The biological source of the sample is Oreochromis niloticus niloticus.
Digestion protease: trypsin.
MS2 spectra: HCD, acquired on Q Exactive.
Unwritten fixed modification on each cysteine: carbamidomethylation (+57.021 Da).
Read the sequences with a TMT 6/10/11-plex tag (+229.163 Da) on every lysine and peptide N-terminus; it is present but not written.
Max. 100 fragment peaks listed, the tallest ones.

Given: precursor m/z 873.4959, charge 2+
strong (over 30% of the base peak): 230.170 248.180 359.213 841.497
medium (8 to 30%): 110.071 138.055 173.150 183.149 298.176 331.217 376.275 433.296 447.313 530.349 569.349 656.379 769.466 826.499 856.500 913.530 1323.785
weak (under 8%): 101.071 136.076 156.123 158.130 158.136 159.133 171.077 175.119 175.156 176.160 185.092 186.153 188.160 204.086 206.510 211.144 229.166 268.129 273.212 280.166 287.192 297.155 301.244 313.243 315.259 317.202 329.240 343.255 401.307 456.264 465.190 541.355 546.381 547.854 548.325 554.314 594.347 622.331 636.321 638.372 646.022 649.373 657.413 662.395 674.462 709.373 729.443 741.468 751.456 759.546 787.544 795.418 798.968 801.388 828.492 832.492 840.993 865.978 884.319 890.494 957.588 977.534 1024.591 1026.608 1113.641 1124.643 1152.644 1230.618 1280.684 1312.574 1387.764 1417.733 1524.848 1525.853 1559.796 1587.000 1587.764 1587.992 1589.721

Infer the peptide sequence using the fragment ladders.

Precursor record: m/z 873.4959 | charge 2+ | neutral mass 1744.977 Da.

y series from the C-terminal end, starting value H2O + H+ (19.018):
y1 376.275: +357.257 = K(+229.16)
y2 447.313: +71.038 = A
y3 594.347: +147.034 = M(+15.99)
y(n) 890.494: +296.147 = a gap (residues unknown)
y(n) 977.534: +87.040 = S
MH+ exceeds the last y ion by 768.45, corresponding to a gap (residues unknown)

b series read N-terminus first; origin at a proton (1.007):
b1 359.213: +358.206 = E with the terminal +229.16
b2 456.264: +97.051 = P
b3 569.349: +113.085 = L/I
b4 656.379: +87.030 = S
b5 769.466: +113.087 = L/I
b6 856.500: +87.034 = S
b8 1024.591: +168.091 = a gap that could be A + P
b9 1152.644: +128.053 = Q
Gap from the last b ion to MH+ - H2O: 575.33 = a gap (residues unknown)

Together the steps give EPLSLS<168.091>QM[Oxidation]AK, with each open stretch written as its mass. I and L are not distinguished.

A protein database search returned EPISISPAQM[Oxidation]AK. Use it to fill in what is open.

PA accounts for the 168.091 gap (calc. 168.090).
Peptide mass: 1744.980 Da (calculated).

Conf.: 0.99
Peak labels:
* 101.07 = Q immonium
* 230.17 = whole tag
* 280.17 = internal-PIS-H2O
* 297.16 = internal-PAQ
* 298.18 = internal-PIS
* 331.22 = a1
* 359.21 = b1
* 376.28 = y1
* 447.31 = y2
* 456.26 = b2
* 530.35 = y3-CH4SO
* 541.36 = a3
* 569.35 = b3
* 594.35 = y3
* 638.37 = b4-H2O
* 656.38 = b4
* 729.44 = y5-CH4SO
* 741.47 = a5
* 751.46 = b5-H2O
* 769.47 = b5
* 826.50 = y6-CH4SO
* 841.50 = precursor-CH4SO++
* 856.50 = b6
* 890.49 = y6
* 913.53 = y7-CH4SO
* 977.53 = y7
* 1024.59 = b8
* 1026.61 = y8-CH4SO
* 1113.64 = y9-CH4SO
* 1124.64 = a9
* 1152.64 = b9
* 1323.79 = y11-CH4SO
* 1387.76 = y11